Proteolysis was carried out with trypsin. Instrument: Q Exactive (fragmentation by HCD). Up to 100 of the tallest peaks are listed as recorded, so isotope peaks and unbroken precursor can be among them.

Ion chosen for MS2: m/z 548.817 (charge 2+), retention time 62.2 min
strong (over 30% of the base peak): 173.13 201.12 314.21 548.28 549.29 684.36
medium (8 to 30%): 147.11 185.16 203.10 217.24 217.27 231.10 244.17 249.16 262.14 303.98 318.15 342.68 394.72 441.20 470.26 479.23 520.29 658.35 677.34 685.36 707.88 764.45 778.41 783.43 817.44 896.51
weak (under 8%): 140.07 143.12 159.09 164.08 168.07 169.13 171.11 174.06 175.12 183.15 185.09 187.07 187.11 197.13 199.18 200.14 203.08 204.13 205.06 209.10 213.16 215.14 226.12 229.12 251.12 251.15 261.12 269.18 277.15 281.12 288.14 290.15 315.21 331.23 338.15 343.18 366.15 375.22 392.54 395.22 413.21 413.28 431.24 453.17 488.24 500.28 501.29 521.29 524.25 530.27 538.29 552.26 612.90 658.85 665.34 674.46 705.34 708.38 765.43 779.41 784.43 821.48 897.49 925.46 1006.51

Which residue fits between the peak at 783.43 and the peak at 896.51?
The gap equals 113.08 and corresponds to leucine or isoleucine (L/I), which has a residue mass of 113.08.

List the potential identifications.
SLLVPVDEPK
Reliability: 99%

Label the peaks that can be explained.
- 147.11: y_1
- 173.13: a_2
- 201.12: b_2
- 244.17: y_2
- 314.21: b_3
- 315.21: b_3+i
- 342.68: y_6²⁺
- 343.18: y_6²⁺+i
- 413.28: b_4
- 441.20: int. PVDE
- 488.24: y_4
- 684.36: y_6
- 685.36: y_6+i
- 783.43: y_7
- 896.51: y_8

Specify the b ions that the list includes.
b2, b3 and b4.

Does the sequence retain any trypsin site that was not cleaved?
Zero missed sites.